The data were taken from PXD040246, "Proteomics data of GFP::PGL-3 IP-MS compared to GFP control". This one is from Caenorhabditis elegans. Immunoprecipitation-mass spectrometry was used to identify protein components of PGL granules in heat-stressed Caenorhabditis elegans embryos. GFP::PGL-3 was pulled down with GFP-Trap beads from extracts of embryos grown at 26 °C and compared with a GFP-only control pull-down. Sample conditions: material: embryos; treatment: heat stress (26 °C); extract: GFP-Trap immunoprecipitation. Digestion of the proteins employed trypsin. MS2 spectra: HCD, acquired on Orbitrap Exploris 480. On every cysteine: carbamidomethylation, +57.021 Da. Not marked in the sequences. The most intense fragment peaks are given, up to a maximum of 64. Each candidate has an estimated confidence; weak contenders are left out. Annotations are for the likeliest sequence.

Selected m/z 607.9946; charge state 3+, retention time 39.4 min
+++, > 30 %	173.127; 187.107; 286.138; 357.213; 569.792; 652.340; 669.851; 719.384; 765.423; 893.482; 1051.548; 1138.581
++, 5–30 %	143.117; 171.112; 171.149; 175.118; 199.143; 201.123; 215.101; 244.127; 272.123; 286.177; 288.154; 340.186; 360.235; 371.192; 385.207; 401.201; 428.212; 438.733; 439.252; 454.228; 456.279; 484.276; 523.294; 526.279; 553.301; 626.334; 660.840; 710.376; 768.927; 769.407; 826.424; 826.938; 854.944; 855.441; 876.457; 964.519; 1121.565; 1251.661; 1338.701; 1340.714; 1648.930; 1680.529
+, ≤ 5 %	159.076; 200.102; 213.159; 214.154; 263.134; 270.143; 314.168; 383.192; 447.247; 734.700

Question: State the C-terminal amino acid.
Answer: It is arginine (R).

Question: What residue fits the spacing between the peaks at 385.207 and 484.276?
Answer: Delta = 99.069; match: valine (V) (residue mass 99.068).

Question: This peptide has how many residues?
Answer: The peptide is 17 residues long.

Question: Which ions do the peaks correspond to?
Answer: y1 175.118, y3 360.235, y4 523.294, y5 652.340, y6 765.423, y7 893.482, y7++ 447.247, y8 964.519, y9 1051.548, y9++ 526.279, y10 1138.581, y10++ 569.792, y11 1251.661, y11++ 626.334, y12 1338.701, y12++ 669.851, y13++ 719.384, y14++ 768.927, y15++ 826.424, y16++ 854.944, b2 171.112, b3 286.138, b4 385.207, b5 484.276, y7-NH3 876.457, y7-NH3++ 438.733, y10-NH3 1121.565, y12-H2O++ 660.840, y13-H2O++ 710.376, b6-H2O 553.301, a2 143.117, a4 357.213, a5 456.279, internal-SA 159.076, internal-VV-CO 171.149, internal-SI-CO 173.127, internal-VS 187.107, internal-VV 199.143, internal-AQ 200.102, internal-SI 201.123, internal-DV 215.101, internal-SIS-H2O 270.143, internal-GDV 272.123, internal-VVS 286.177, internal-SIS 288.154, internal-DVV 314.168, internal-QLE 371.192, internal-DVVS 401.201, y16++ iso1 855.441

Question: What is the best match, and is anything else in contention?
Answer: LGDVVSISSAQLEYGKR, probability 99%